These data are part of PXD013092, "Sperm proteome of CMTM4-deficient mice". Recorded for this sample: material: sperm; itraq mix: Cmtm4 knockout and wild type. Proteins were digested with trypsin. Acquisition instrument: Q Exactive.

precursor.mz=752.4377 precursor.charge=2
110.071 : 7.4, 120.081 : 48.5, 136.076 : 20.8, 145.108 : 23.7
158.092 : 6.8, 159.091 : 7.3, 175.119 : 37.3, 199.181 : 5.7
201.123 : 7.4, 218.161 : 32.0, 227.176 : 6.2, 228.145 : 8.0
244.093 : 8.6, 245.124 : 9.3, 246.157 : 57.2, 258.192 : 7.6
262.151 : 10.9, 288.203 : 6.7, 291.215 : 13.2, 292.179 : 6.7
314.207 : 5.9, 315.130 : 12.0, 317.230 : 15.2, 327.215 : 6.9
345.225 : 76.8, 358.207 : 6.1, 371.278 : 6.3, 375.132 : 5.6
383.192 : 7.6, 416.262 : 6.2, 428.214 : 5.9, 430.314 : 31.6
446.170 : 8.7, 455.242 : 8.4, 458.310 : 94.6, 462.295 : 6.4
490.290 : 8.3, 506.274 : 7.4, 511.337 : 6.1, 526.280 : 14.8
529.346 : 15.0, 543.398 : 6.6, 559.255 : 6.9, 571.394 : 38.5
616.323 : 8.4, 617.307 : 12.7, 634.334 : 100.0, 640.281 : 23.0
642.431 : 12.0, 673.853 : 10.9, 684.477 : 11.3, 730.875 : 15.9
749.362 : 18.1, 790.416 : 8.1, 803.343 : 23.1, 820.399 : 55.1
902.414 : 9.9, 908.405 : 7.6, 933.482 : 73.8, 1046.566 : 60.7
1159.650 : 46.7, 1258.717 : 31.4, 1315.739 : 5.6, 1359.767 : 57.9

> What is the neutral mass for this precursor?
Result 1502.861 Da; calc: (m/z − 1.00728) × 2.

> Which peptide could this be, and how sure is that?
  (+144.10)-TVLLLADQMISR [0.99]

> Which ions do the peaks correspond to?
175.119: y1
262.151: y2
506.274: y4
634.334: y5
749.362: y6
820.399: y7
933.482: y8
1046.566: y9
1159.650: y10
1258.717: y11
246.157: b1
345.225: b2
458.310: b3
571.394: b4
684.477: b5
158.092: y1-NH3
245.124: y2-NH3
358.207: y3-NH3
616.323: y5-H2O
617.307: y5-NH3
327.215: b2-H2O
218.161: a1
317.230: a2
430.314: a3
543.398: a4
199.181: internal LL-CO
201.123: internal IS
227.176: internal LL
244.093: internal DQ
315.130: internal ADQ
375.132: internal DQM
428.214: internal LADQ
446.170: internal ADQM
145.108: intact tag

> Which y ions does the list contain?
y1, y2, y4, y5, y6, y7, y8, y9, y10 and y11.

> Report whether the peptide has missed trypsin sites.
No missed sites.

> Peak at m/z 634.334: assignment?
Identity of m/z 634.334: y5 - the last 5 residues (QMISR), charge 1+.

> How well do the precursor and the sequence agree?
m/z (calc) = 752.4379; error = -0.3 ppm.